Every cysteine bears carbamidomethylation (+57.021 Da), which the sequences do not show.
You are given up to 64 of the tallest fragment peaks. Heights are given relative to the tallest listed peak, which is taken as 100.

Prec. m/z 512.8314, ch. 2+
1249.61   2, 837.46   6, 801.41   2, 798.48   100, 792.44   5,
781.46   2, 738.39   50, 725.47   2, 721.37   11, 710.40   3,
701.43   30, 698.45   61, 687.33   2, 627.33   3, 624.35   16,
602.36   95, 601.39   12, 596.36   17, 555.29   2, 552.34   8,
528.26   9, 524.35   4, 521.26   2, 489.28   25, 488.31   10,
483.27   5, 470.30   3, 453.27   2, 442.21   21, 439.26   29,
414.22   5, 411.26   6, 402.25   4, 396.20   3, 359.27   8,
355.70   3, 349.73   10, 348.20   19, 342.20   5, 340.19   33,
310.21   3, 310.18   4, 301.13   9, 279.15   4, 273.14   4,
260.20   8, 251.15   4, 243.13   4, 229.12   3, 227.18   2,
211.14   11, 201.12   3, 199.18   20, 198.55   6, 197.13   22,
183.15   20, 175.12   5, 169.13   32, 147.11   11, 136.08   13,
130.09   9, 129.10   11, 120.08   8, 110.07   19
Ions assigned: 175.12 = y1 +R; 402.25 = y3 +LN; 489.28 = y4 +S; 602.36 = y5 +L; 701.43 = y6 +V; 798.48 = y7 +P; 227.18 = b2 +LI; 781.46 = y7-NH3; 199.18 = a2; 310.21 = int. IPV
Rank 1: LIPVLSLNR
Chance of being right: 99%
Could also be: none
Elemental formula: C47H85N13O12; Calculated mass: 1023.6441 Da; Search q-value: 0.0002

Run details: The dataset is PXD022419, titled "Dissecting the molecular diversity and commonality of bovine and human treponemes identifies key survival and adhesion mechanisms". Recorded for this sample: organism: Treponema phagedenis; material: cell pellet. The protease used was trypsin. MS instrument: Q Exactive.